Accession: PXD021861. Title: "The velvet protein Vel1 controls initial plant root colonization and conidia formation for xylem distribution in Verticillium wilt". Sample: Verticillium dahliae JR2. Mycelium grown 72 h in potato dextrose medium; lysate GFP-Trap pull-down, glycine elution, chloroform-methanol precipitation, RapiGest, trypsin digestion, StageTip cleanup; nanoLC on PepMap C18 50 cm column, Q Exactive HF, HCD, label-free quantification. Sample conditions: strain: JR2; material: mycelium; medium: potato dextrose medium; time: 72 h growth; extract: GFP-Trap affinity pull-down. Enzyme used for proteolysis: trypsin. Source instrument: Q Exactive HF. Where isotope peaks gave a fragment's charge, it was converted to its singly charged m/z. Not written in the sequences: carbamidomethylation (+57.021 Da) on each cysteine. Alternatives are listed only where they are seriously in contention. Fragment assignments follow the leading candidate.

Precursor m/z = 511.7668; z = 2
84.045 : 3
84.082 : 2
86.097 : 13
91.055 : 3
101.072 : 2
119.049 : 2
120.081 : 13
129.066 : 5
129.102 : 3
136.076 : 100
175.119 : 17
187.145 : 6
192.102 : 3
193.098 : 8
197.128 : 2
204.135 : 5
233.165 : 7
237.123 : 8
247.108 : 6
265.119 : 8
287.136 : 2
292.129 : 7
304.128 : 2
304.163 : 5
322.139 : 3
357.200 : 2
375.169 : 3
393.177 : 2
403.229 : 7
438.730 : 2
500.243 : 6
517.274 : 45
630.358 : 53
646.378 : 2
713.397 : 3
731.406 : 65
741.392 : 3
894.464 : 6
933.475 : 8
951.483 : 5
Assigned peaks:
175.119	y1
304.163	y2
403.229	y3
517.274	y4
630.358	y5
731.406	y6
894.464	y7
951.483	y8
129.066	b2
292.129	b3
393.177	b4
287.136	y2-17
500.243	y4-17
713.397	y6-18
357.200	y6-18^2
438.730	y7-18^2
933.475	y8-18
375.169	b4-18
101.072	a2
237.123	internal YT-28
247.108	internal YT-18
265.119	internal YT
304.128	internal GYT-18
322.139	internal GYT
84.045	imm. E-18
86.097	imm. L/I
136.076	imm. Y
Proposed peptide: AGYTLNVER, probability 99%
Modified residues: none; Formula: C44H71N13O15; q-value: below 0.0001; Precursor neutral mass: 1021.519 Da; Order not fixed by the main ion series: none